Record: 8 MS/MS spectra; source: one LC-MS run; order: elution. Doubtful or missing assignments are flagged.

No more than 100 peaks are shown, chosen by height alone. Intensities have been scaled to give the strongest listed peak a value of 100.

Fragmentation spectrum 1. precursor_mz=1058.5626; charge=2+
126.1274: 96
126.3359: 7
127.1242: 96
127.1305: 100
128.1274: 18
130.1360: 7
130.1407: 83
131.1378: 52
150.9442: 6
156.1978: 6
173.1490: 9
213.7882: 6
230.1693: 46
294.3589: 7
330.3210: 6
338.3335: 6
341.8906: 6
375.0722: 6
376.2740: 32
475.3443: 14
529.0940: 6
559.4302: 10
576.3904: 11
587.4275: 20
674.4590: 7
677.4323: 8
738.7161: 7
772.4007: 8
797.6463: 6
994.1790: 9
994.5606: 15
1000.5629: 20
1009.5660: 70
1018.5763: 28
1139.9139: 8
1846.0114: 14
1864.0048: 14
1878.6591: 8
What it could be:
1. [+229.1629]-K[+229.1629]SSSYS[+79.9663]SSSTTVK[+229.1629], 15%
2. [+229.1629]-K[+229.1629]SSS[+79.9663]YSSSSTTVK[+229.1629], 15%
3. [+229.1629]-K[+229.1629]SS[+79.9663]SYSSSSTTVK[+229.1629], 15%
4. [+229.1629]-K[+229.1629]SSSYSSSS[+79.9663]TTVK[+229.1629], 15%
Fragment assignments, taking the likeliest candidate:
m/z 126.1274: tag reporter
m/z 127.1242: tag reporter
m/z 127.1305: tag reporter
m/z 128.1274: tag reporter
m/z 130.1360: tag reporter
m/z 130.1407: tag reporter
m/z 131.1378: tag reporter
m/z 230.1693: intact tag
m/z 376.2740: y1
m/z 475.3443: y2
m/z 559.4302: a1
m/z 576.3904: y3
m/z 587.4275: b1
m/z 674.4590: b2
m/z 677.4323: y4
m/z 772.4007: b11-H3PO4++
m/z 994.5606: b5-NH3
m/z 1009.5660: precursor-H3PO4++

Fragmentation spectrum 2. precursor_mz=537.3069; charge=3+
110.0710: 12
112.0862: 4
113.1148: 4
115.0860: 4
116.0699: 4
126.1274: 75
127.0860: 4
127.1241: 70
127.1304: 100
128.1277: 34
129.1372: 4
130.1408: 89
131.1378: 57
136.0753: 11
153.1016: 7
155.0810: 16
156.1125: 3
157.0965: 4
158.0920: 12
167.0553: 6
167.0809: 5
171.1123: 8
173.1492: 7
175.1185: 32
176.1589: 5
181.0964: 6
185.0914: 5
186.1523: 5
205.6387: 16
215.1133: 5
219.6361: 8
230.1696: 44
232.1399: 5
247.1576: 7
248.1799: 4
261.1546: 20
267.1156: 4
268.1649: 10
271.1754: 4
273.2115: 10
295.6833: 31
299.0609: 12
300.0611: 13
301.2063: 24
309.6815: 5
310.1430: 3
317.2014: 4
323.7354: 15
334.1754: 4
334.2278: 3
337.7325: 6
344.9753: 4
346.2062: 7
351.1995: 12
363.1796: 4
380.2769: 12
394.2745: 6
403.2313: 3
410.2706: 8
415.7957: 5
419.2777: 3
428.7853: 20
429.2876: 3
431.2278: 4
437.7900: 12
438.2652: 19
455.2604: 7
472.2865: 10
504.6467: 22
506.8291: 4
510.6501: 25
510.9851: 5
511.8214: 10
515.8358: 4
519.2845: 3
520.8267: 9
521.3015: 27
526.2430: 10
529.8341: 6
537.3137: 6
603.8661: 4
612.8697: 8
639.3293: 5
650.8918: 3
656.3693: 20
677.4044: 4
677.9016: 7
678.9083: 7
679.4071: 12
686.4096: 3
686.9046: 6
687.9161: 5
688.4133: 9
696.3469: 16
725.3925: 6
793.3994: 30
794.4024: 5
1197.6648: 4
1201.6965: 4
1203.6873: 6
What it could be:
1. [+229.1629]-SK[+229.1629]LS[+79.9663]PSPSLR, 99%
Monoisotopic mass: 1608.9006 Da; Explained intensity: 50%
Fragment assignments:
m/z 112.0862: imm. R-NH3
m/z 126.1274: tag reporter
m/z 127.1241: tag reporter
m/z 127.1304: tag reporter
m/z 128.1277: tag reporter
m/z 129.1372: tag reporter
m/z 130.1408: tag reporter
m/z 131.1378: tag reporter
m/z 158.0920: y1-NH3
m/z 175.1185: y1
m/z 230.1696: intact tag
m/z 271.1754: y2-NH3
m/z 317.2014: b1
m/z 337.7325: b2++
m/z 394.2745: b3++
m/z 428.7853: b4-H3PO4++
m/z 429.2876: b4-H3PO4++ 13C
m/z 455.2604: y4-NH3
m/z 472.2865: y4
m/z 504.6467: precursor-H3PO4+++
m/z 520.8267: b6-H3PO4++
m/z 612.8697: b8-H3PO4++
m/z 656.3693: y6
m/z 725.3925: y7-H3PO4

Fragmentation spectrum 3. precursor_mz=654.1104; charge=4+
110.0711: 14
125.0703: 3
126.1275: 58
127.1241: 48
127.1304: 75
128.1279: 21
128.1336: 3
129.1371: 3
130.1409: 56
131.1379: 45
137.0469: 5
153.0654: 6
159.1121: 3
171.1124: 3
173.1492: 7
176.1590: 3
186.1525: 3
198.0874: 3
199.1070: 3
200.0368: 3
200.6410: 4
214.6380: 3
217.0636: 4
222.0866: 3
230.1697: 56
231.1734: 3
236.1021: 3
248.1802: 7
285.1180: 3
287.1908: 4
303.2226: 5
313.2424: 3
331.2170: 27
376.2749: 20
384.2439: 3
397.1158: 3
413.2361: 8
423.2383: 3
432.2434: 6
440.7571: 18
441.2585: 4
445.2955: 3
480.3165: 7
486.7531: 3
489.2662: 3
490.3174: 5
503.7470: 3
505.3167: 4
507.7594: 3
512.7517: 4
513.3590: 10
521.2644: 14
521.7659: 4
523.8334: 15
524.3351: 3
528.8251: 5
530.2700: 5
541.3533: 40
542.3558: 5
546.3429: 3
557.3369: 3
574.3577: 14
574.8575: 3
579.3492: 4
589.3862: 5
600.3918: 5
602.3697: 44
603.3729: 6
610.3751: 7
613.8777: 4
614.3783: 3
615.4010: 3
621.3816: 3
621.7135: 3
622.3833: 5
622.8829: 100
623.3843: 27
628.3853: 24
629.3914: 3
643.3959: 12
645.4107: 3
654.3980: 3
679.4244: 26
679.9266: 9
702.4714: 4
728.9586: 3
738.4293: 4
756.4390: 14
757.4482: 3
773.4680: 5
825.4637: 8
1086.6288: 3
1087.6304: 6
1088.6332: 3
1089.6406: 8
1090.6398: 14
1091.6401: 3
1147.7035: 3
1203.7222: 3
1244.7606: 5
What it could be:
1. [+229.1629]-TPLSQS[+79.9663]M[+15.9949]SVLPTSK[+229.1629]PEK[+229.1629], 98%
Monoisotopic mass: 2612.4105 Da; Explained intensity: 77%; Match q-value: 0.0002
Fragment assignments:
m/z 126.1275: tag reporter
m/z 127.1241: tag reporter
m/z 127.1304: tag reporter
m/z 128.1279: tag reporter
m/z 128.1336: tag reporter
m/z 129.1371: tag reporter
m/z 130.1409: tag reporter
m/z 131.1379: tag reporter
m/z 171.1124: int. PT-CO
m/z 199.1070: int. PT
m/z 230.1697: intact tag
m/z 231.1734: intact tag 13C
m/z 303.2226: a1
m/z 331.2170: b1
m/z 376.2749: y1
m/z 445.2955: int. SK[+229.1629]
m/z 480.3165: y4++
m/z 505.3167: y2
m/z 513.3590: a3
m/z 523.8334: y5++
m/z 524.3351: y5++ 13C
m/z 541.3533: b3
m/z 542.3558: b3 13C
m/z 546.3429: int. TSK[+229.1629]
m/z 574.3577: y6++
m/z 574.8575: y6++ 13C
m/z 600.3918: a4
m/z 602.3697: y3
m/z 603.3729: y3 13C
m/z 610.3751: b4-H2O
m/z 613.8777: y7-H2O++
m/z 614.3783: y7-H2O++ 13C
m/z 622.8829: y7++
m/z 623.3843: y7++ 13C
m/z 628.3853: b4
m/z 629.3914: b4 13C
m/z 643.3959: int. PTSK[+229.1629]
m/z 679.4244: y8++
m/z 679.9266: y8++ 13C
m/z 728.9586: y9++
m/z 738.4293: b5-H2O
m/z 756.4390: b5
m/z 757.4482: b5 13C
m/z 825.4637: b6-H3PO4
m/z 1147.7035: y6
m/z 1244.7606: y7

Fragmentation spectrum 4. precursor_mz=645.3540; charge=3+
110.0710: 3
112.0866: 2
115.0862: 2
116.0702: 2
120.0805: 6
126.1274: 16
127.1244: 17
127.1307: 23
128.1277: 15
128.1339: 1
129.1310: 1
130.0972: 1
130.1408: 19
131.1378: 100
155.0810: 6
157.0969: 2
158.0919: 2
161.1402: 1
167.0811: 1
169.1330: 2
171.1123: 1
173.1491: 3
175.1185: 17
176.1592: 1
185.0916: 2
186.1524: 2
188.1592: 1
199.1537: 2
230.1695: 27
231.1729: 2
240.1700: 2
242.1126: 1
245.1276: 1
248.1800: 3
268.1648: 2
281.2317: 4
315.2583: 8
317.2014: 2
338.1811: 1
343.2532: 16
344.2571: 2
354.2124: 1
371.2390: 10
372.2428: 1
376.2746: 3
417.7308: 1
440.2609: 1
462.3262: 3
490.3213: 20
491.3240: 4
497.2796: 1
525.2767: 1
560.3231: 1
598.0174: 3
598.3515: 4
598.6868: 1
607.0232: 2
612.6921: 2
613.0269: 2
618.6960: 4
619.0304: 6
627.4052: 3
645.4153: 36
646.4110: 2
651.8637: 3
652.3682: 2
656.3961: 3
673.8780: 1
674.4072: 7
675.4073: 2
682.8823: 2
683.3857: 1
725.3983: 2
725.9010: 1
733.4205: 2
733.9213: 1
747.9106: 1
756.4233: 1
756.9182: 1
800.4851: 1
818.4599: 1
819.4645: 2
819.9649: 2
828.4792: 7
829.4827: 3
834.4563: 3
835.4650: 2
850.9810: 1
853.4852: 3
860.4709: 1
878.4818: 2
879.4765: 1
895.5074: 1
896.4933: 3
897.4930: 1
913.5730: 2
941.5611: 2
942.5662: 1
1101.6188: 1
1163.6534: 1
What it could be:
1. [+229.1629]-LFPSPGLPTRTS[+79.9663]PVR, 95%
Monoisotopic mass: 1933.0389 Da; Explained intensity: 73%
Fragment assignments:
m/z 112.0866: imm. R-NH3
m/z 120.0805: imm. F
m/z 126.1274: tag reporter
m/z 127.1244: tag reporter
m/z 127.1307: tag reporter
m/z 128.1277: tag reporter
m/z 128.1339: tag reporter
m/z 129.1310: tag reporter
m/z 130.1408: tag reporter
m/z 131.1378: tag reporter
m/z 155.0810: int. PG
m/z 157.0969: int. PS-CO
m/z 158.0919: y1-NH3
m/z 167.0811: int. PS-H2O
m/z 171.1123: int. GL
m/z 175.1185: y1
m/z 185.0916: int. PS
m/z 230.1695: intact tag
m/z 231.1729: intact tag 13C
m/z 242.1126: int. SPG
m/z 245.1276: int. FP
m/z 268.1648: int. PGL
m/z 315.2583: a1
m/z 343.2532: b1
m/z 344.2571: b1 13C
m/z 354.2124: y3-NH3
m/z 371.2390: y3
m/z 372.2428: y3 13C
m/z 440.2609: y4-H3PO4
m/z 462.3262: a2
m/z 490.3213: b2
m/z 491.3240: b2 13C
m/z 612.6921: precursor-H3PO4+++
m/z 613.0269: precursor-H3PO4+++ 13C
m/z 646.4110: a4
m/z 656.3961: b4-H2O
m/z 673.8780: y13-H3PO4++
m/z 674.4072: b4
m/z 675.4073: b4 13C
m/z 733.4205: b12-H3PO4++
m/z 733.9213: b12-H3PO4++ 13C
m/z 800.4851: a6
m/z 828.4792: b6
m/z 829.4827: b6 13C
m/z 895.5074: y8-H3PO4
m/z 913.5730: a7
m/z 941.5611: b7
m/z 942.5662: b7 13C

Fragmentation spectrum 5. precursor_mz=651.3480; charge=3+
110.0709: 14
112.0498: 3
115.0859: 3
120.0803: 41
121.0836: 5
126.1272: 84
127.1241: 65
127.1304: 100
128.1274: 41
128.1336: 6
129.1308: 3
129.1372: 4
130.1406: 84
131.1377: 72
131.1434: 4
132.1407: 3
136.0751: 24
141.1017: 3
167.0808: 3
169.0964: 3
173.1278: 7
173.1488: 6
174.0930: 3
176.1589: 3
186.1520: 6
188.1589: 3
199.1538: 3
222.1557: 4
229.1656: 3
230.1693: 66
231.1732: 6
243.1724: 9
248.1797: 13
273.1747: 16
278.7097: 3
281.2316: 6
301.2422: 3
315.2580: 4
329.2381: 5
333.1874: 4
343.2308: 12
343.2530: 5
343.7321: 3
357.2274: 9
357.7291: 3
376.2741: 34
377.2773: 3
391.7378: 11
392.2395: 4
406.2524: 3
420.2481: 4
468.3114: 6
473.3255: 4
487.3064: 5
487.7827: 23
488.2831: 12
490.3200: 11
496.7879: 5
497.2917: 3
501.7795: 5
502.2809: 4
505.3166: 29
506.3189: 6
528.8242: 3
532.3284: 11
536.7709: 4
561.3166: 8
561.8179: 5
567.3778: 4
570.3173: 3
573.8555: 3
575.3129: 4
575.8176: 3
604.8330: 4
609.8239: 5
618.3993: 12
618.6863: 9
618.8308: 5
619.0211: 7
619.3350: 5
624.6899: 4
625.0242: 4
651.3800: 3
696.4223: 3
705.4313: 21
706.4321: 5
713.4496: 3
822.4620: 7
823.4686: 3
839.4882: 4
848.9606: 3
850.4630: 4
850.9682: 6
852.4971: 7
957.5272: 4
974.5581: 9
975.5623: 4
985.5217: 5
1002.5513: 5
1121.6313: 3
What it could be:
1. [+229.1629]-VRVES[+79.9663]GYFSLEK[+229.1629], 99%
Monoisotopic mass: 1951.0222 Da; Explained intensity: 74%
Fragment assignments:
m/z 120.0803: imm. F
m/z 121.0836: imm. F 13C
m/z 126.1272: tag reporter
m/z 127.1241: tag reporter
m/z 127.1304: tag reporter
m/z 128.1274: tag reporter
m/z 128.1336: tag reporter
m/z 129.1308: tag reporter
m/z 129.1372: tag reporter
m/z 130.1406: tag reporter
m/z 131.1377: tag reporter
m/z 131.1434: tag reporter
m/z 132.1407: tag reporter 13C
m/z 136.0751: imm. Y
m/z 230.1693: intact tag
m/z 231.1732: intact tag 13C
m/z 243.1724: b2++
m/z 301.2422: a1
m/z 329.2381: b1
m/z 357.2274: b4++
m/z 357.7291: b4++ 13C
m/z 376.2741: y1
m/z 377.2773: y1 13C
m/z 391.7378: b5-H3PO4++
m/z 392.2395: b5-H3PO4++ 13C
m/z 420.2481: b6-H3PO4++
m/z 468.3114: b2-NH3
m/z 487.3064: y2-H2O
m/z 501.7795: b7-H3PO4++
m/z 502.2809: b7-H3PO4++ 13C
m/z 505.3166: y2
m/z 506.3189: y2 13C
m/z 567.3778: b3-NH3
m/z 575.3129: b8-H3PO4++
m/z 575.8176: b8-H3PO4++ 13C
m/z 618.3993: y3
m/z 618.6863: precursor-H3PO4+++
m/z 618.8308: b9-H3PO4++
m/z 619.0211: precursor-H3PO4+++ 13C
m/z 619.3350: b9-H3PO4++ 13C
m/z 696.4223: b4-NH3
m/z 705.4313: y4
m/z 706.4321: y4 13C
m/z 713.4496: b4
m/z 839.4882: b6-H3PO4
m/z 852.4971: y5
m/z 1002.5513: b7-H3PO4

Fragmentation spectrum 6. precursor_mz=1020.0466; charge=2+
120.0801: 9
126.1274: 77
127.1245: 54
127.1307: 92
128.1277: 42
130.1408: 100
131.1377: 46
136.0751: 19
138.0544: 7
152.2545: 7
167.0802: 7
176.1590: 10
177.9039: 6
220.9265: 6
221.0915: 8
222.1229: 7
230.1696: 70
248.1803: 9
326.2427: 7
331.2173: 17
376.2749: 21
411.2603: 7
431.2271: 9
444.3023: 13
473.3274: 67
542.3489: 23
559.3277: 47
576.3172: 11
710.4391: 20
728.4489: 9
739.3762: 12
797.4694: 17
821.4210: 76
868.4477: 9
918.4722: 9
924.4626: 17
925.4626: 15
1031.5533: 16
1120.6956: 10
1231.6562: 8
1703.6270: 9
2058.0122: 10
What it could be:
1. [+229.1629]-TLDFDPLLSPAS[+79.9663]PK[+229.1629], 90%
2. [+229.1629]-TLDFDPLLS[+79.9663]PASPK[+229.1629], 5%
Monoisotopic mass: 2038.0794 Da; Explained intensity: 80%; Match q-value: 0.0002
Fragment assignments, taking the likeliest candidate:
m/z 120.0801: imm. F
m/z 126.1274: tag reporter
m/z 127.1245: tag reporter
m/z 127.1307: tag reporter
m/z 128.1277: tag reporter
m/z 130.1408: tag reporter
m/z 131.1377: tag reporter
m/z 230.1696: intact tag
m/z 331.2173: b1
m/z 376.2749: y1
m/z 411.2603: int. PLLS
m/z 444.3023: b2
m/z 473.3274: y2
m/z 542.3489: y3-H3PO4
m/z 559.3277: b3
m/z 710.4391: y5-H3PO4
m/z 797.4694: y6-H3PO4
m/z 821.4210: b5
m/z 918.4722: b6
m/z 1031.5533: b7
m/z 1120.6956: y9-H3PO4

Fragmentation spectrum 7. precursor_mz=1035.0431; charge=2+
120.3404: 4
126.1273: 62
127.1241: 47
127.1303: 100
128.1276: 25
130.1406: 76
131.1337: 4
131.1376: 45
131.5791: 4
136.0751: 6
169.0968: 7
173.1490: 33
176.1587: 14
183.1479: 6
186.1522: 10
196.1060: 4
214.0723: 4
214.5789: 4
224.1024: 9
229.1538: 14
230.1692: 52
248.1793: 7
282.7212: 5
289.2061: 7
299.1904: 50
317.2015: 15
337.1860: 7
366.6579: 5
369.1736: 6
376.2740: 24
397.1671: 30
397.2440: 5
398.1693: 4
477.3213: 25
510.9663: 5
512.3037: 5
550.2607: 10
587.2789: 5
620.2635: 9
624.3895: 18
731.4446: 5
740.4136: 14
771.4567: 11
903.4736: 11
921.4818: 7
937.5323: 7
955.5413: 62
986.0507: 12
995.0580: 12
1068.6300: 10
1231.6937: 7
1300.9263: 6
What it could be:
1. [+229.1629]-S[+79.9663]PGSISYLPSFFTK[+229.1629], 98%
Monoisotopic mass: 2068.0688 Da; Explained intensity: 71%; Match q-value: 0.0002
Fragment assignments:
m/z 126.1273: tag reporter
m/z 127.1241: tag reporter
m/z 127.1303: tag reporter
m/z 128.1276: tag reporter
m/z 130.1406: tag reporter
m/z 131.1337: tag reporter
m/z 131.1376: tag reporter
m/z 136.0751: imm. Y
m/z 230.1692: intact tag
m/z 369.1736: a1
m/z 376.2740: y1
m/z 397.1671: b1
m/z 398.1693: b1 13C
m/z 477.3213: y2
m/z 620.2635: b4-H2O
m/z 624.3895: y3
m/z 740.4136: b6-H3PO4
m/z 771.4567: y4
m/z 903.4736: b7-H3PO4
m/z 937.5323: y6-H2O
m/z 955.5413: y6
m/z 986.0507: precursor-H3PO4++
m/z 1068.6300: y7
m/z 1231.6937: y8

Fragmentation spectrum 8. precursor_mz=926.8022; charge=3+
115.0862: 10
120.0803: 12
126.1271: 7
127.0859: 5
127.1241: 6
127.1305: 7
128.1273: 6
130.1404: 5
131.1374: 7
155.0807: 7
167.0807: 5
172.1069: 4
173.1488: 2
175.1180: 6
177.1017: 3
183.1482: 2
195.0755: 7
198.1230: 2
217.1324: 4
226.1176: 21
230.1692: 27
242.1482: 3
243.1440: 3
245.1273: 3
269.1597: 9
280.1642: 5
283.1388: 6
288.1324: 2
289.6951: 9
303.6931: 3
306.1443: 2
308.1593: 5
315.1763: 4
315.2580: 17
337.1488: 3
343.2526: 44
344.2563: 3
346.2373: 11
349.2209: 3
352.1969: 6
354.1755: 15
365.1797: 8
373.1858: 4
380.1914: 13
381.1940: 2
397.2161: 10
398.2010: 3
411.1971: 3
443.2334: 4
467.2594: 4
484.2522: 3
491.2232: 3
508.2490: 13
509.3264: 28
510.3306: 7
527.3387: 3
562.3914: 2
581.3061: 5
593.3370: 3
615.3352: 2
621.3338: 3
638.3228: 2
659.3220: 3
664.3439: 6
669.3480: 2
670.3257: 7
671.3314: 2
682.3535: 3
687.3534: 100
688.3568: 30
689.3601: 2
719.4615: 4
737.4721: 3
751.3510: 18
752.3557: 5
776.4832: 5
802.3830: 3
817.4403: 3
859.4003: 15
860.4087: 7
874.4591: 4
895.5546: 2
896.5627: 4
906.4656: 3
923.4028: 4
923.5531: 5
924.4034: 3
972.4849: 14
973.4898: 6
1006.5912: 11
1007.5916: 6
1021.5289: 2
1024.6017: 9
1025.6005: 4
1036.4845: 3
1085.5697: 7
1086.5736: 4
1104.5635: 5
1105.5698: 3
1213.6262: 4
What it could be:
1. [+229.1629]-IPS[+79.9663]PIGFTPGPQQLLGDPFQGM[+15.9949]R, 99%
Monoisotopic mass: 2777.3815 Da; Explained intensity: 69%; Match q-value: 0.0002
Fragment assignments:
m/z 120.0803: imm. F
m/z 126.1271: tag reporter
m/z 127.1241: tag reporter
m/z 127.1305: tag reporter
m/z 128.1273: tag reporter
m/z 130.1404: tag reporter
m/z 131.1374: tag reporter
m/z 175.1180: y1
m/z 230.1692: intact tag
m/z 283.1388: int. GPQ
m/z 288.1324: int. GFT-H2O
m/z 306.1443: int. GFT
m/z 315.1763: y3-CH4SO
m/z 315.2580: a1
m/z 343.2526: b1
m/z 344.2563: b1 13C
m/z 354.1755: int. PQQ
m/z 373.1858: int. PFQ
m/z 380.1914: int. PGPQ
m/z 381.1940: int. PGPQ 13C
m/z 411.1971: int. GPQQ
m/z 443.2334: y4-CH4SO
m/z 467.2594: int. PQQL
m/z 508.2490: int. PGPQQ
m/z 509.3264: b3-H3PO4
m/z 510.3306: b3-H3PO4 13C
m/z 621.3338: int. PGPQQL
m/z 687.3534: y6-CH4SO
m/z 688.3568: y6-CH4SO 13C
m/z 689.3601: y6-CH4SO 13C2
m/z 719.4615: b5-H3PO4
m/z 751.3510: y6
m/z 752.3557: y6 13C
m/z 776.4832: b6-H3PO4
m/z 802.3830: y7-CH4SO
m/z 817.4403: b5
m/z 859.4003: y8-CH4SO
m/z 860.4087: y8-CH4SO 13C
m/z 874.4591: b6
m/z 923.4028: y8
m/z 923.5531: b7-H3PO4
m/z 924.4034: y8 13C
m/z 972.4849: y9-CH4SO
m/z 973.4898: y9-CH4SO 13C
m/z 1021.5289: b7
m/z 1024.6017: b8-H3PO4
m/z 1025.6005: b8-H3PO4 13C
m/z 1036.4845: y9
m/z 1085.5697: y10-CH4SO
m/z 1086.5736: y10-CH4SO 13C
m/z 1104.5635: b8-H2O
m/z 1105.5698: b8-H2O 13C
m/z 1213.6262: y11-CH4SO

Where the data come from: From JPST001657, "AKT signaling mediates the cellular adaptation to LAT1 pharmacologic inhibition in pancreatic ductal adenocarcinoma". Material from Homo sapiens was analysed. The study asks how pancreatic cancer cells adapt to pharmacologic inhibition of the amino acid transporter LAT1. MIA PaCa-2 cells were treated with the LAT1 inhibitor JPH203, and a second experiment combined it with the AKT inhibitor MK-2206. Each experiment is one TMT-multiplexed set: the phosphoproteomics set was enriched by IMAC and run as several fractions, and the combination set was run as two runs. Proteins were subjected to digestion with trypsin. Instrument for these spectra: Q Exactive.